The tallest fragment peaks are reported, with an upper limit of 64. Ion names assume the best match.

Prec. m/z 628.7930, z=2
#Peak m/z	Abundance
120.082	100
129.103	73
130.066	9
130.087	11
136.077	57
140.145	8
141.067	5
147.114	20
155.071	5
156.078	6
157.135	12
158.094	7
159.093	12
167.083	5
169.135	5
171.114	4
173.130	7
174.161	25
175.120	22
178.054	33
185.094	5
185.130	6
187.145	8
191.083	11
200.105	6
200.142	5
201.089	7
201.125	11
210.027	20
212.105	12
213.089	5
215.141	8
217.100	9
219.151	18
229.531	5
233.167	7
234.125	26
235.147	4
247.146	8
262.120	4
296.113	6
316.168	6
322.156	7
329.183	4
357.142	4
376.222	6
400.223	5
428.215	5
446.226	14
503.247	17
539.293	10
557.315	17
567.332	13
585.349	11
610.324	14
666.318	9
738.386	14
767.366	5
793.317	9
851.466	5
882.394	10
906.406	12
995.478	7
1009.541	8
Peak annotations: 147.11 -> y1, 446.23 -> y4, 503.25 -> y5, 666.32 -> y6, 767.37 -> y7, 882.39 -> y8, 995.48 -> y9, 262.12 -> b2, 129.10 -> y1-H2O, 130.09 -> y1-NH3, 428.22 -> y4-H2O, 234.13 -> a2, 357.14 -> GPSD internal, 120.08 -> Imm-F, 136.08 -> Imm-Y
Leading candidate: NFLDTYGPSDK (confidence 0.99)
Modifications: none; Calculated monoisotopic mass: 1255.5721 Da; Matched intensity: 43%; Bonds covered: 7 of 10; Protein: Transmembrane protein 131-like (TMEM131L, A2VDJ0); Residues: 934-944; Species: Homo sapiens; Observed mass: 1255.571 Da; Stretches of unproven order: N1-F2, P8-D10

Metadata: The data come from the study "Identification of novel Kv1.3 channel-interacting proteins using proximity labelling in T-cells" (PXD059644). The origin of the sample is Homo sapiens. Experimental condition: strain: Jurkat clone E6-1; material: cells; medium: RPMI-1640 with 10% FBS. The proteins underwent trypsin digestion. Recorded on Q Exactive. Peaks come from MaxQuant's processed lists, in which most multiply charged fragments are given as 1+.